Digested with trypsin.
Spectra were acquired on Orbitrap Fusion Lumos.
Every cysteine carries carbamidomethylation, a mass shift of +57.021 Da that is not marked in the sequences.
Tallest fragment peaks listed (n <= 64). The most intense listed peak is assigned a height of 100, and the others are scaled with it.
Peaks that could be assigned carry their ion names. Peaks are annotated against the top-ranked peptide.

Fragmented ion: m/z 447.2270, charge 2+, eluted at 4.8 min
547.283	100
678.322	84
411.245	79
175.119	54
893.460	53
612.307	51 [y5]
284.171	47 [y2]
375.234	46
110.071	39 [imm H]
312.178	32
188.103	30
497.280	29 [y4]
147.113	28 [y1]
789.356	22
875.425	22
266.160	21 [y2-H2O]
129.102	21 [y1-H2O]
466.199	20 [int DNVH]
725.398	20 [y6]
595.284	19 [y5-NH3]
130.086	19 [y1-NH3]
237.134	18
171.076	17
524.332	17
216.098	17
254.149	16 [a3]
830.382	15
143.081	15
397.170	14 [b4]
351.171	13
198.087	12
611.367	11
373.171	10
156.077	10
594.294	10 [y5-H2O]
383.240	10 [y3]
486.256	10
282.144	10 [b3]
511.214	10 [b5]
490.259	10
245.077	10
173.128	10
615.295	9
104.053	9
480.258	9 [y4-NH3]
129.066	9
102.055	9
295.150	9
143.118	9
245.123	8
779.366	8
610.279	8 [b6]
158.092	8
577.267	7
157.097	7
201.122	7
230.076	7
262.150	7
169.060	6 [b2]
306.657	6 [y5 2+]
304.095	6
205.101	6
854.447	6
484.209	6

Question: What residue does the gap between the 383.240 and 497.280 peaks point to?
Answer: The match is asparagine (N): gap 114.040, residue mass 114.043.

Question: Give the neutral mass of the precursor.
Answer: 892.439 Da. Working: subtract the proton mass 1.00728 from the m/z, then multiply by 2.

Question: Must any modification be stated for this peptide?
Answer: Yes. To be listed: cyclisation to pyroglutamate on the N-terminus.

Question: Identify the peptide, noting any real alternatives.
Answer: {"[-17.0265]-QGLDNVHK": "99%"}
Probable second peptide in the scan: KDEIENSIVHR, 3+, precursor 447.24. Ions: y1 175.12, y2 312.18, b3 373.17, y3 411.25, b4 486.26, y4 524.33, b5 615.30, y7 854.45